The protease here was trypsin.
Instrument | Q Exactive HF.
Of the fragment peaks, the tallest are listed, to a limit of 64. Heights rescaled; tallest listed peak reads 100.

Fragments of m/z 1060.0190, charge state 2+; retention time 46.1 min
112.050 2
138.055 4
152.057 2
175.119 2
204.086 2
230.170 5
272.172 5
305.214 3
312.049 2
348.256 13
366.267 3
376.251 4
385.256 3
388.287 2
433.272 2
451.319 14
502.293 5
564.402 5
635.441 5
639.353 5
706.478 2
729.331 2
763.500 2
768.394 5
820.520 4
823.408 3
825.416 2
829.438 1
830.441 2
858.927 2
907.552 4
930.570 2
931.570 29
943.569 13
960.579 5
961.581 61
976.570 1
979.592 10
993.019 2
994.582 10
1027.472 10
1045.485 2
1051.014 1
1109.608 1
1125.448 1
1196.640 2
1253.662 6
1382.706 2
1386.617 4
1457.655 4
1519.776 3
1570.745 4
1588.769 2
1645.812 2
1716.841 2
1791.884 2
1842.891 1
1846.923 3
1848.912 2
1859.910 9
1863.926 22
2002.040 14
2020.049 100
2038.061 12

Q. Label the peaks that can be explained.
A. y1+ (451.319), a1+ (348.256), y8+ (994.582), b8-H3PO4+ (1027.472), y11+ (1253.662), y3+ (635.441), b3-H3PO4+ (502.293), b4-H3PO4+ (639.353), y2+ (564.402), b5-H3PO4+ (768.394), b1+ (376.251), b14-H3PO4+ (1457.655), y6+ (820.520), y7+ (907.552), b13-H3PO4+ (1386.617), b15-H3PO4+ (1570.745), y13+ (1519.776), y15-H3PO4++ (823.408), intact tag (305.214), y15-H3PO4+ (1645.812), y5+ (763.500), y12+ (1382.706), b14-H3PO4++ (729.331), y4+ (706.478), b2+ (433.272), y10+ (1196.640), b6-H3PO4+ (825.416), y8-H2O+ (976.570), y9+ (1109.608), prec-H2O++ (1051.014), b8+ (1125.448)

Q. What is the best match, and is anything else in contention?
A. [TMTpro]-AGS[Phospho]HEGSDSSGGAALK[TMTpro] (99%)